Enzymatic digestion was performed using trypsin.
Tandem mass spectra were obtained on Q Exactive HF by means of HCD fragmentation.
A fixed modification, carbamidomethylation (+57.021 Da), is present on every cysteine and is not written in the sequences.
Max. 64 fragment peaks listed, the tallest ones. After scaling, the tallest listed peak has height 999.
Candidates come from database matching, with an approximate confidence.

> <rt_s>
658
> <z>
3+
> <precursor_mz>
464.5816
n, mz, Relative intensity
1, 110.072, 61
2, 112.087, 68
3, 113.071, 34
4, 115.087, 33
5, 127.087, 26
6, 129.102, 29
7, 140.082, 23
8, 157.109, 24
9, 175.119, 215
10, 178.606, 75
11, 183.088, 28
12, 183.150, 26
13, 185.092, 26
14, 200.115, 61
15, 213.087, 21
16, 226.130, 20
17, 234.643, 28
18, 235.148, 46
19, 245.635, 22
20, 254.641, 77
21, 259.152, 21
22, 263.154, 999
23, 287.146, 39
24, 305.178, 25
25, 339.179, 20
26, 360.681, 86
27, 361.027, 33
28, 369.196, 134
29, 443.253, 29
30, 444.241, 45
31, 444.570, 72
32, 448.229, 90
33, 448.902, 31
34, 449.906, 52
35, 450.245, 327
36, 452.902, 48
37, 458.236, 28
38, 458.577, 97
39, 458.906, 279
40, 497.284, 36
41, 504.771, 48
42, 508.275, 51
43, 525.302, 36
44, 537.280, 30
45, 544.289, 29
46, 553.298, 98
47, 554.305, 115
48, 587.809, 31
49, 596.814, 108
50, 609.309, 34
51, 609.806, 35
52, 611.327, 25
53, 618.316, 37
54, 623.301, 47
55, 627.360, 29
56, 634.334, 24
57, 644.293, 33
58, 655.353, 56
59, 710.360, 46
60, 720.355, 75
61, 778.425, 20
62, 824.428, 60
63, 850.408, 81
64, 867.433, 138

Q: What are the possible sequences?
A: [Carbamyl]-RSPIGTPDGHRR [good]

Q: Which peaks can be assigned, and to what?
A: 110.07 = H immonium | 112.09 = R-NH3 immonium | 157.11 = y1-H2O | 175.12 = y1 | 185.09 = SP internal | 200.12 = b1 | 213.09 = PD internal | 226.13 = y3-NH3^2+ | 234.64 = y3^2+ | 254.64 = y4-NH3^2+ | 259.15 = a2 | 263.15 = y4^2+ | 287.15 = b2 | 360.68 = y6-NH3^2+ | 369.20 = y6^2+ | 448.23 = y8^2+ | 458.58 = precursor-H2O^3+ | 458.91 = precursor-NH3^3+ | 497.28 = b4 | 504.77 = y9^2+ | 508.28 = y4-NH3 | 525.30 = y4 | 537.28 = b5-NH3 | 544.29 = y10-H2O^2+ | 553.30 = y10^2+ | 554.31 = b5 | 587.81 = y11-H2O^2+ | 596.81 = y11^2+ | 609.31 = b11^2+ | 609.81 = b11^2+ isotope | 623.30 = y5-NH3 | 627.36 = a6 | 655.35 = b6 | 720.36 = y6-NH3 | 850.41 = b8-NH3 | 867.43 = b8

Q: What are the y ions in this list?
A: y1, y3, y4, y6, y8, y9, y10 and y11.

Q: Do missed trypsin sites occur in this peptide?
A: Missed sites: 2, after R1 and R11.

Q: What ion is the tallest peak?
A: m/z 263.154 = y4^2+; the last 4 residues (GHRR), charge 2+.